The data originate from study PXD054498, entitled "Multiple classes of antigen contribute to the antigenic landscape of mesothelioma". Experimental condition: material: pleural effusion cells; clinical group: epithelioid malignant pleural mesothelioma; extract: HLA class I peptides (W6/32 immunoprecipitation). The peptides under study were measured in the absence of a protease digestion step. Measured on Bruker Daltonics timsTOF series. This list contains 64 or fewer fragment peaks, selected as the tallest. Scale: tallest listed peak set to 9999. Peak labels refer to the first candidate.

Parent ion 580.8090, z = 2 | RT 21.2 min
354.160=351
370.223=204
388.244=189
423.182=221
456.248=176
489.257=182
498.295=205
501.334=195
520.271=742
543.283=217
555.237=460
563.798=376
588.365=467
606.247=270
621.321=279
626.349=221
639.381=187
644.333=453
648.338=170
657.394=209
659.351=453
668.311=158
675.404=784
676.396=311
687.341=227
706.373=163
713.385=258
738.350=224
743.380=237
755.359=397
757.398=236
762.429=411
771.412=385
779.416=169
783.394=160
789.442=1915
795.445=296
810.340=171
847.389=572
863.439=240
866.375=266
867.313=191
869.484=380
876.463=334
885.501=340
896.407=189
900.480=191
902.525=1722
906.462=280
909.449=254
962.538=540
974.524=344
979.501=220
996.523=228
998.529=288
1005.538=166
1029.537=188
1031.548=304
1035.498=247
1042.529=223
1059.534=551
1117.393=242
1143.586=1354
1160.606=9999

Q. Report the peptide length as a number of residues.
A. The peptide has 10 residues.

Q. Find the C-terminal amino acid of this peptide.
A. That is leucine or isoleucine (L/I).

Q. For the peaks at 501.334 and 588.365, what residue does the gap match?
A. Here the gap is 87.031, a match for serine (S) with its residue mass of 87.032.

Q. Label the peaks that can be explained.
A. 388.244 y3+, 501.334 y4+, 588.365 y5+, 675.404 y6+, 789.442 y7+, 902.525 y8+, 1031.548 y9+, 1029.537 b9+, 657.394 y6-H2O+, 771.412 y7-H2O+, 885.501 y8-NH3+, 354.160 b3-H2O+, 555.237 b5-H2O+, 755.359 b7-H2O+, 1160.606 p+, 676.396 y6+ isotope

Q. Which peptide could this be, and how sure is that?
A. EELNSSIQKL
ID confidence: 99%

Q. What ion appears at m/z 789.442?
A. Peak m/z 789.442 -> y7+: the last 7 residues (NSSIQKL), charge 1+.

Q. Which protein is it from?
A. Coiled-coil domain-containing protein 28A (CCDC28A, Q8IWP9), residues 251 to 260.